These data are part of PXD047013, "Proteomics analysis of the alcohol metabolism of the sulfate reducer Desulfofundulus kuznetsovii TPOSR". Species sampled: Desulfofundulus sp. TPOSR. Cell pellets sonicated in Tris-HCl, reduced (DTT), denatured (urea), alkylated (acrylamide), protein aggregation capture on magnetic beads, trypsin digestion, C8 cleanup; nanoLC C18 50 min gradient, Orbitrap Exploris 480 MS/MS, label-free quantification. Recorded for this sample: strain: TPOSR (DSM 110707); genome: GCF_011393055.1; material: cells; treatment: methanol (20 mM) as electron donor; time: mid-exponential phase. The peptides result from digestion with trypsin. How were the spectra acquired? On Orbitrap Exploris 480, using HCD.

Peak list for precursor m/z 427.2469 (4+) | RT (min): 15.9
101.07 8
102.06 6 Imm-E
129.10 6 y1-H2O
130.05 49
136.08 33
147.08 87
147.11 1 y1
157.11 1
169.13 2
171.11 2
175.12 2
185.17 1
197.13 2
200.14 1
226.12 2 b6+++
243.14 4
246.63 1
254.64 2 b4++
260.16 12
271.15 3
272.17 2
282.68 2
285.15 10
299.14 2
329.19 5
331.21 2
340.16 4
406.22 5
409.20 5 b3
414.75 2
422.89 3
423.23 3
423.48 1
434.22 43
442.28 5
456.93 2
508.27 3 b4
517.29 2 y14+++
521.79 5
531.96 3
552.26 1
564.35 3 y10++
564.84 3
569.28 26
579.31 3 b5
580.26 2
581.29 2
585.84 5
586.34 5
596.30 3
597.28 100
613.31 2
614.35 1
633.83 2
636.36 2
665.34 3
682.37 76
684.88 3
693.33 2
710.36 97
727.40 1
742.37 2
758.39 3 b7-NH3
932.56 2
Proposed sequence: RHDVAPVLDSKLVEK
How sure: good, 90%
Modifications: none | Formula: C75H128N22O23 | Explained intensity: 5% | Bond coverage: 6 of 14 | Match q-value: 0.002 | Stretches of unproven order: H2-D3, V7-E14